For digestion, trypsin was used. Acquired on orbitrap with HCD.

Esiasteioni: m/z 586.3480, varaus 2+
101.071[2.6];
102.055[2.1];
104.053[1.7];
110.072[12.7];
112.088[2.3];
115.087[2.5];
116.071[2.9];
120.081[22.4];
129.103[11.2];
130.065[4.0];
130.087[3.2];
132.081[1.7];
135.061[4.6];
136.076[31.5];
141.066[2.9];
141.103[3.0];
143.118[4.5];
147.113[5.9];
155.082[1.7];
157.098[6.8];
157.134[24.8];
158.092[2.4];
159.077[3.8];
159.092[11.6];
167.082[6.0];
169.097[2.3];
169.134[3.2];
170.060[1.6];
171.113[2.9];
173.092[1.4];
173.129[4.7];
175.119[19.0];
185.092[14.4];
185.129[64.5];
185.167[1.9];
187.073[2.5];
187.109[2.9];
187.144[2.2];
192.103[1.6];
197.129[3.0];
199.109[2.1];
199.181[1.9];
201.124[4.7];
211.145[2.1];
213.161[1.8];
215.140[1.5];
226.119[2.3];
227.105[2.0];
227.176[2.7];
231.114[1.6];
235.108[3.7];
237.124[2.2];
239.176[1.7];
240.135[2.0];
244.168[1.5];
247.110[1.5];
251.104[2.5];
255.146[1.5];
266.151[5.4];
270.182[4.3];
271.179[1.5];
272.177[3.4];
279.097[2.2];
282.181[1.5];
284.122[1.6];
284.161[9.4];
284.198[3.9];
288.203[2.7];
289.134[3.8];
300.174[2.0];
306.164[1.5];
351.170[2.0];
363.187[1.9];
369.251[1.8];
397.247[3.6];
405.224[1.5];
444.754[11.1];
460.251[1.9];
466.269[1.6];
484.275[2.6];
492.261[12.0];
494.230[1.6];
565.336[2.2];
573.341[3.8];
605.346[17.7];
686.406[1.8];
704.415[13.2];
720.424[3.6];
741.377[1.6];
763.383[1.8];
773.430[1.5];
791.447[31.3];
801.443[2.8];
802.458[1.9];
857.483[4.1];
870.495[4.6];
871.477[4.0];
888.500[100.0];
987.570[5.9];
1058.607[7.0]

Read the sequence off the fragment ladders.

A neutral mass of 1170.681 Da follows from the precursor at m/z 586.3480 with charge 2+.

y ions read from the C-terminal end; the starting point is water plus a proton (19.018):
y1 175.119: +156.101 = R
y(n) 492.261: +317.142 = a gap of unknown composition
y(n) 605.346: +113.085 = L/I
y(n) 704.415: +99.069 = V
y(n) 791.447: +87.032 = S
y(n) 888.500: +97.053 = P
y(n) 987.570: +99.070 = V
y(n) 1058.607: +71.037 = A
Subtract the last y ion from the whole peptide (MH+): 113.08 = L/I

Beginning at a proton (1.007), read the b ions from the N-terminus:
b2 185.129: +184.122 = a mass that would fit A + L/I
b3 284.198: +99.069 = V

So far the sequence reads LAVPSVL<317.142>R, with masses in place of the unread parts. L is written for L/I.

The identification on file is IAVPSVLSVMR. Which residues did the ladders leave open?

Gap 317.142 -> SVM (317.141)
Total: 1170.679 Da calculated, 1170.681 Da from the precursor.

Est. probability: 0.99
Ion assignments: M immonium (104.053), R-NH3 immonium (112.088), internal AV-CO (143.118), internal PS-CO (157.098), a2+ (157.134), y1-NH3+ (158.092), internal PS-H2O (167.082), internal SV-H2O (169.097), internal VP-CO (169.134), internal AV (171.113), internal LS-CO (173.129), y1+ (175.119), internal PS (185.092), b2+ (185.129), internal VL-CO (185.167), internal SV (187.109), internal VP (197.129), internal LS (201.124), internal VL (213.161), internal VPS-H2O (266.151), internal VPS (284.161), b3+ (284.198), y2-NH3+ (289.134), internal PSVL (397.247), y8++ (444.754), internal PSVLS (484.275), y4+ (492.261), y5+ (605.346), y6-H2O+ (686.406), y6+ (704.415), y7-H2O+ (773.430), y7+ (791.447), y8-H2O+ (870.495), y8-NH3+ (871.477), y8+ (888.500), y9+ (987.570), y10+ (1058.607)